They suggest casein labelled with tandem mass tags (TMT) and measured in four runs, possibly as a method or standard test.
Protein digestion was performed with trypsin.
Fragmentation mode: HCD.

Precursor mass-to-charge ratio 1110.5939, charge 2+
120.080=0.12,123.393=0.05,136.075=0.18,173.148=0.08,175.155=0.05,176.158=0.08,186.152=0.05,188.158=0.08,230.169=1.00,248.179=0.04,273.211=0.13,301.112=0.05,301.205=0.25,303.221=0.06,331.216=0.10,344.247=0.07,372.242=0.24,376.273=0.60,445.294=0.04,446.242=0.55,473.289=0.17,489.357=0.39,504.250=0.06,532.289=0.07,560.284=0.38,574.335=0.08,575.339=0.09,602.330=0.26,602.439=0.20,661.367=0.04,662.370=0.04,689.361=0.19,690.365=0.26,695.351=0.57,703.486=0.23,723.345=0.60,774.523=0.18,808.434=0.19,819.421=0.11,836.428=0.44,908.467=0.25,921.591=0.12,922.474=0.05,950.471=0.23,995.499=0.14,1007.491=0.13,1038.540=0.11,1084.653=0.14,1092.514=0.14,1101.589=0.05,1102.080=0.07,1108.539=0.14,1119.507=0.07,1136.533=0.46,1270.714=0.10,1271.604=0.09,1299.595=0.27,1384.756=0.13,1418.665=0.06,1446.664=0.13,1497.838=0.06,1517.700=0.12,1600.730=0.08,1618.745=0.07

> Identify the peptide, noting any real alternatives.
#1 [TMT6plex]-TDNYINGEYFATIIK[TMT6plex] | 0.99

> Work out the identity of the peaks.
F immonium (120.08), Y immonium (136.08), whole tag (230.17), int(NGE) (301.11), a1 (303.22), b1 (331.22), y1 (376.27), b2 (446.24), y2 (489.36), a3 (532.29), b3 (560.28), y3 (602.44), a4 (695.35), y4 (703.49), b4 (723.35), y5 (774.52), a5 (808.43), b5 (836.43), y6 (921.59), a6 (922.47), b6 (950.47), b7 (1007.49), y7 (1084.65), precursor-18^2 (1101.59), precursor-17^2 (1102.08), a8 (1108.54), b8-17 (1119.51), b8 (1136.53), y9 (1270.71), a9 (1271.60), b9 (1299.60), y10 (1384.76), a10 (1418.67), b10 (1446.66), y11 (1497.84), b11 (1517.70), b12-18 (1600.73), b12 (1618.75)

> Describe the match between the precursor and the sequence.
The calculated m/z comes out at 1110.6013, for an error of -6.6 ppm.